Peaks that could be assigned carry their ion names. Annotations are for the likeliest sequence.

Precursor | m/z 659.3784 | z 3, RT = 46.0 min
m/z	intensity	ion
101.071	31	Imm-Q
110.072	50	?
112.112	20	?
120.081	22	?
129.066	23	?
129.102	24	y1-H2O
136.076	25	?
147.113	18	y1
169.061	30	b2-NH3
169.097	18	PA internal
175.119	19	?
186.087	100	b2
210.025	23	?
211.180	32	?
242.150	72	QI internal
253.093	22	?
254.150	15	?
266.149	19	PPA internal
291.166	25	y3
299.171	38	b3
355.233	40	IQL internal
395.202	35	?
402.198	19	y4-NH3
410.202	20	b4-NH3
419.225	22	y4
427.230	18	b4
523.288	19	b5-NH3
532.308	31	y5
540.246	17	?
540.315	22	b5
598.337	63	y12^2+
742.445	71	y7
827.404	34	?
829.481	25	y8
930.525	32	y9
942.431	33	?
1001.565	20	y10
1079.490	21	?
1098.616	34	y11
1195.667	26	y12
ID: GQIQLLQPPATSPLLQGSK (secure)
Molecular formula: C88H150N24O27
Error: +1.6 ppm
Explained intensity: 68%

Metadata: The biological source of the sample is Homo sapiens. Experimental condition: material: ejaculated spermatozoa. The peptides result from digestion with trypsin. For these spectra the fragmentation method was HCD.